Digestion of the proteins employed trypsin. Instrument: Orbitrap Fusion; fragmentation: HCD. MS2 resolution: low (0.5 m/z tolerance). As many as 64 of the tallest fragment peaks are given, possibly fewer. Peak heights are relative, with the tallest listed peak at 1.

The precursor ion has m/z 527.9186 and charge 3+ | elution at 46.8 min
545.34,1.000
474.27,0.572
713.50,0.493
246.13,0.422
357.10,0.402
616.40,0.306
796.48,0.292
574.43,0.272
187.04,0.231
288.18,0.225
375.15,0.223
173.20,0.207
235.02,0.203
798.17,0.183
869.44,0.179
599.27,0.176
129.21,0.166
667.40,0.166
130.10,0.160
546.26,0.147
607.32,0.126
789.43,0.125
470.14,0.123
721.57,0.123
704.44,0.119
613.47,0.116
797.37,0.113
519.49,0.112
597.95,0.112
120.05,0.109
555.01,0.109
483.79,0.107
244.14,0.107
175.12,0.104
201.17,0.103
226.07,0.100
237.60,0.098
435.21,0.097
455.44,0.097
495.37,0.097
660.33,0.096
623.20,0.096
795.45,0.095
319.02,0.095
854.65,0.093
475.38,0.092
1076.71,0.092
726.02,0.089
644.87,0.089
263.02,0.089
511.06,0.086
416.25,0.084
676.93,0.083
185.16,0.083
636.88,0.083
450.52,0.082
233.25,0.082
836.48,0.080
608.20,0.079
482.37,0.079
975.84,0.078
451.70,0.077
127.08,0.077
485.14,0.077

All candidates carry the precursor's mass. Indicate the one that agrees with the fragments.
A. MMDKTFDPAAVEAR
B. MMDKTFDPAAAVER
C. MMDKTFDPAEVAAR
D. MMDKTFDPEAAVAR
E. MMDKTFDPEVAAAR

(A)
Matched b and y ion counts: 21 for A, 19 for B, 18 for C, 18 for D and 17 for E.

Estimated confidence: 0.99
Ion assignments: 120.05 immonium F, 175.12 y1, 246.13 y2, 357.10 y7++, 375.15 y3, 435.21 b7++, 474.27 y4, 475.38 y4 13C, 483.79 b8++, 519.49 b9++, 545.34 y5, 546.26 y5 13C, 555.01 b10++, 607.32 b5, 616.40 y6, 704.44 b13++, 713.50 y7, 726.02 y13++, 869.44 b7, 1076.71 y10